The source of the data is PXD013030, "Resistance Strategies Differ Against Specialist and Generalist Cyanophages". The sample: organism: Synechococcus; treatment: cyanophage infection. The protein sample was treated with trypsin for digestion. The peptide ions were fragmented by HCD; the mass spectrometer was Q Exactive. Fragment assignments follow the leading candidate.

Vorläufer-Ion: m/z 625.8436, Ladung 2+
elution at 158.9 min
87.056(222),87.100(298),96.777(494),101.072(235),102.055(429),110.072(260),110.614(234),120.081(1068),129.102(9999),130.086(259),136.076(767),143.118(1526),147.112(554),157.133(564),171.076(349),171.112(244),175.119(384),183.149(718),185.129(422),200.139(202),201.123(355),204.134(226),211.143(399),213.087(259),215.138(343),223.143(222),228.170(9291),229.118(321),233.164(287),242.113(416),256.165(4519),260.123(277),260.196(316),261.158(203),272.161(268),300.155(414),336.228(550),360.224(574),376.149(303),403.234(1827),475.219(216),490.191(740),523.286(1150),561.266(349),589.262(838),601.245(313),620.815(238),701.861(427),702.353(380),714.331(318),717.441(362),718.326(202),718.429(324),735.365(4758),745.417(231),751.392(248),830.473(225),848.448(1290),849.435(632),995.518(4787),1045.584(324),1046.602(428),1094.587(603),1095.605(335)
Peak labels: 147.112 is y1 +K, 360.224 is y3 +NV, 523.286 is y4 +Y, 735.365 is y6 +PD, 848.448 is y7 +L, 995.518 is y8 +F, 1094.587 is y9 +V, 256.165 is b2 +(+57.02)-VV, 403.234 is b3 +F, 130.086 is y1-NH3, 129.102 is a1, 228.170 is a2, 183.149 is int(LP-CO), 211.143 is int(LP), 213.087 is int(PD), 233.164 is int(FL-CO), 261.158 is int(FL), 376.149 is int(PDY), 490.191 is int(PDYN), 589.262 is int(PDYNV), 87.056 is N immonium, 120.081 is F immonium, 136.076 is Y immonium
Likeliest peptide: (+57.02)-VVFLPDYNVK [85%]
Elemental formula: C60H91N13O16 | Calculated monoisotopic mass: 1249.6707 Da | Error: +1.6 ppm | Cleavages seen: 7 of 9 | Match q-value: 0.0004